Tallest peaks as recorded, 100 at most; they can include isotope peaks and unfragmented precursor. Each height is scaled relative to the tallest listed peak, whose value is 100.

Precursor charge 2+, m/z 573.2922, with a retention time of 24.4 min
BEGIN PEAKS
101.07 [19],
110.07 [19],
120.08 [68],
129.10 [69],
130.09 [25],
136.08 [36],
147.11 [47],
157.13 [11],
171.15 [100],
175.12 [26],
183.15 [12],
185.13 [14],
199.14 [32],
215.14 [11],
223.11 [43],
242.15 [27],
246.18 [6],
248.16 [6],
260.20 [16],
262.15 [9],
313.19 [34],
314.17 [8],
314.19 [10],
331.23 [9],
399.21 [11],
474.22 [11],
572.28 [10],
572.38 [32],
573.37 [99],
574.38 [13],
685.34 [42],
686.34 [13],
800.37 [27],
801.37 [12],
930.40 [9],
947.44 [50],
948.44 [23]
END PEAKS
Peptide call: VVFDSAQHSR (0.99)
Modified residues: none | Calculated monoisotopic mass: 1144.5625 Da | Precursor mass error: +6.4 ppm | Matched intensity: 47% | Backbone bonds with an ion: 6 of 9 | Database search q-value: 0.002 | Source protein: Acylamino-acid-releasing enzyme (APEH, A0A9L0T0T0) | Location: 401-410 | Organism: Equus caballus | Neutral mass: 1144.570 Da
What each peak is: 101.07 imm Q; 110.07 imm H; 120.08 imm F; 171.15 a2; 175.12 y1; 199.14 b2; 262.15 y2; 399.21 y3; 474.22 y8^2; 685.34 y6; 686.34 y6 13C; 800.37 y7; 801.37 y7 13C; 930.40 y8-NH3; 947.44 y8; 948.44 y8 13C

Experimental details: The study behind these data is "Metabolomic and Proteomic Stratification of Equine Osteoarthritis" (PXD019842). Sample source (organism): Equus caballus. Experimental condition: material: synovial fluid; extract: ProteoMiner depleted. Digested with trypsin. Instrument of acquisition: Q Exactive.